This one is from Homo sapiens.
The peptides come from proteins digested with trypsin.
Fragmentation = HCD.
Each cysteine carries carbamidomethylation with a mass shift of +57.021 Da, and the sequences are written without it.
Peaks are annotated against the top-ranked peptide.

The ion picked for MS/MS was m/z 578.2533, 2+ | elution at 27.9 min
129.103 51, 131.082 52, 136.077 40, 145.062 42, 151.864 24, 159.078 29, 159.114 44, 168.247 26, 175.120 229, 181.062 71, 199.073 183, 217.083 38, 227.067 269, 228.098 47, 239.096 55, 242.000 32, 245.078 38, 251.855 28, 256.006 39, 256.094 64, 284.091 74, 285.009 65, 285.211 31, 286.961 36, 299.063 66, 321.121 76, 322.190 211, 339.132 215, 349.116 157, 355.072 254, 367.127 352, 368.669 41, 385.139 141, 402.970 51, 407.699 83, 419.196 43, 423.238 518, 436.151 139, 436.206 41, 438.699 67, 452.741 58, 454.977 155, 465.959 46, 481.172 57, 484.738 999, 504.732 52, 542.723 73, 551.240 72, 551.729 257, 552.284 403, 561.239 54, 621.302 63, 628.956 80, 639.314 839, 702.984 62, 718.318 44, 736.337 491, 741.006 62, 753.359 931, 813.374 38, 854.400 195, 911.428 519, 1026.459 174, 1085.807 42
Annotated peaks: {"175.120": "y1", "322.190": "y2", "423.238": "y3", "552.284": "y4", "639.314": "y5", "753.359": "y6", "854.400": "y7", "911.428": "y8", "1026.459": "y9", "245.078": "b2", "621.302": "y5-18", "736.337": "y6-17", "368.669": "y6-17^2+", "419.196": "y7-17^2+", "504.732": "y9-18^2+", "227.067": "b2-18", "284.091": "b3-18", "385.139": "b4-18", "217.083": "a2", "131.082": "int GT-28", "159.078": "int GT"}
Best candidate: EN[Deamidated]GTNSETFR [99%]
Calculated monoisotopic mass: 1154.4840 Da; Precursor error: +7.0 ppm; Matched intensity: 54%; Bond coverage: 9 of 9; Protein match: Zinc finger and SCAN domain-containing protein 29 (ZSCAN29, Q8IWY8); Position in protein: 9-18; Protein's organism: Homo sapiens; Precursor neutral mass: 1154.492 Da